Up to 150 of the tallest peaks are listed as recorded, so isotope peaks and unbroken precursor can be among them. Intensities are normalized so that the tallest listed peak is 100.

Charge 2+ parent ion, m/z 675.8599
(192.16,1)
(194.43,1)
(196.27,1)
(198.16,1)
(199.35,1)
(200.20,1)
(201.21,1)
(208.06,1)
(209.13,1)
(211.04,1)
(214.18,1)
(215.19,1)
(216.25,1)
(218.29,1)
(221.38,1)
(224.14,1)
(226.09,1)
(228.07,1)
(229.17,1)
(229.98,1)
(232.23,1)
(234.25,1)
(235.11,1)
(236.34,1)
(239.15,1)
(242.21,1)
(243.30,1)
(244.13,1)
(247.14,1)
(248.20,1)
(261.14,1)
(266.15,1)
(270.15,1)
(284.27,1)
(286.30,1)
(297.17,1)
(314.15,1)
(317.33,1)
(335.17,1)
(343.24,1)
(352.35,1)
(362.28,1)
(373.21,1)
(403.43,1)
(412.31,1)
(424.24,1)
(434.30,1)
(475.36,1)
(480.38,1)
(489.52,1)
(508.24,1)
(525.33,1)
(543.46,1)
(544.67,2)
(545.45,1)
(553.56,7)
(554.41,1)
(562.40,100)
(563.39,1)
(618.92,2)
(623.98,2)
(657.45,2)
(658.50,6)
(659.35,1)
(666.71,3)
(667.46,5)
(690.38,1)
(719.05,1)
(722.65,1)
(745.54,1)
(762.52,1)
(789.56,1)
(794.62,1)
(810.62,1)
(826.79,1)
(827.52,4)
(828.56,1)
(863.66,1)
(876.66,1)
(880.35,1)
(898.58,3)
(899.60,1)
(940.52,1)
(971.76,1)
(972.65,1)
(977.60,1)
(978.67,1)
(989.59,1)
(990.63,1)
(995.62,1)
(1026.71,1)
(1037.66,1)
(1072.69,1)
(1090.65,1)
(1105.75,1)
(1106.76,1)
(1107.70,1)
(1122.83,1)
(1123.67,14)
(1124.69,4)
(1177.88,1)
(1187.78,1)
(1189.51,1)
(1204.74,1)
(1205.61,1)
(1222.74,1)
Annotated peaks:
m/z 562.40: y5
m/z 1123.67: y10
m/z 553.56: y10-H2O++
m/z 1124.69: y10 iso1
m/z 827.52: y7
m/z 898.58: y8
m/z 563.39: y5 iso1
m/z 899.60: y8 iso1
m/z 828.56: y7 iso1
Call: NIPQAHQSLTNK
How sure: 0.99
Lower-ranked matches: none found
Formula: C57H95N19O19 | Monoisotopic mass: 1349.7052 Da | Error: +0.1 ppm | Explained intensity: 72% | Cleavages seen: 4 of 11 | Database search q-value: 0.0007 | Species: Staphylococcus aureus | Residues the ladder does not order: N1-I2, P3-Q4, H6-Q7, S8-K12

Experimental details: Species of origin: Staphylococcus aureus subsp. aureus str. Newman. Experimental condition: strain: Newman; material: cells; medium: chemically defined medium without methionine; treatment: methionine addition after methionine deprivation; dose: 10 mM methionine. The digest was prepared with trypsin. Low-resolution MS/MS; allow 0.5 m/z on fragment masses.